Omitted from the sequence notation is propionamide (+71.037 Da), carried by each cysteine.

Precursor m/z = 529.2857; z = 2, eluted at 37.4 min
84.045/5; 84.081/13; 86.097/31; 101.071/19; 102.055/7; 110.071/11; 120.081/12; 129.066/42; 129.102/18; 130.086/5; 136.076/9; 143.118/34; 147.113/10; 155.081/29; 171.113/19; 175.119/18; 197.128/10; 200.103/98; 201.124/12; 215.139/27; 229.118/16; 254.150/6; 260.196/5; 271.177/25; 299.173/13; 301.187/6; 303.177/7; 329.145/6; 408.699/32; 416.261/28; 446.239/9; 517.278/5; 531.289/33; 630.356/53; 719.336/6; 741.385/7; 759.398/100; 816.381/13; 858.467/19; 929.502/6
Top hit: GAAVEVDLQR [0.99]
Modifications: none
Chemical formula: C44H76N14O16
Calculated monoisotopic mass: 1056.5564 Da
Protein's organism: Bos taurus
Observed mass: 1056.557 Da
Peak labels:
y1+	175.119
y2+	303.177
y3+	416.261
y4+	531.289
y5+	630.356
y6+	759.398
y7+	858.467
y8+	929.502
b2+	129.066
b3+	200.103
b4+	299.173
y6-H2O+	741.385
a2+	101.071
a4+	271.177
internal-AV-CO	143.118
internal-AV	171.113
internal-VE-CO	201.124
internal-VE	229.118
Imm-E-H2O	84.045
Imm-L/I	86.097
Imm-E	102.055

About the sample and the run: Source species: Bos taurus. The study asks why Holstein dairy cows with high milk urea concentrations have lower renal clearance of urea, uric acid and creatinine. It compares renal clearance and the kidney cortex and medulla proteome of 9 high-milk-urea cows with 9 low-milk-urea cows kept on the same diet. The proteins were cleaved with trypsin. Instrument: Q Exactive HF.